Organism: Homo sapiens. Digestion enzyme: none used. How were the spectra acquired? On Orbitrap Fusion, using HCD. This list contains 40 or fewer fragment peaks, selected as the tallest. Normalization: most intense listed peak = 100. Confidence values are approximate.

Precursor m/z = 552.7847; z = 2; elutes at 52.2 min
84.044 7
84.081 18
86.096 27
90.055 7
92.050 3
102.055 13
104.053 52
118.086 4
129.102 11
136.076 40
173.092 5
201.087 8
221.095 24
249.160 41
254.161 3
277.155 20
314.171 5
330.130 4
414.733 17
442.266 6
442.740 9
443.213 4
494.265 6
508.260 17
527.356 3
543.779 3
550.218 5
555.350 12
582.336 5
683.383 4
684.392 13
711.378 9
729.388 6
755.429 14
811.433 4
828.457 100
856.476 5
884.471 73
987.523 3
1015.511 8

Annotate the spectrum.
[(90.055, "y1 +A"), (221.095, "y2 +M"), (550.218, "y5 +EAE"), (442.266, "b4"), (555.350, "b5 +I"), (684.392, "b6 +E"), (755.429, "b7 +A"), (884.471, "b8 +E"), (442.740, "b8++"), (1015.511, "b9 +M"), (508.260, "b9++"), (527.356, "a5"), (856.476, "a8"), (987.523, "a9"), (543.779, "p-H2O++"), (173.092, "AE-CO internal"), (201.087, "AE internal"), (314.171, "IAE internal"), (330.130, "EAE internal"), (443.213, "AEIE internal"), (84.044, "E-H2O immonium"), (84.081, "K-NH3 immonium"), (86.096, "L/I immonium"), (102.055, "E immonium"), (104.053, "M immonium")]

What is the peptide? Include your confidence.
  KIAEIEAEMA (99%)

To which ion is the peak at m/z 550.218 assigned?
Ion: y5. m/z: 550.218. Corresponds to the last 5 residues (EAEMA), charge 1+.

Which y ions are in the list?
y1, y2 and y5.

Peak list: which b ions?
b4, b5, b6, b7, b8 and b9.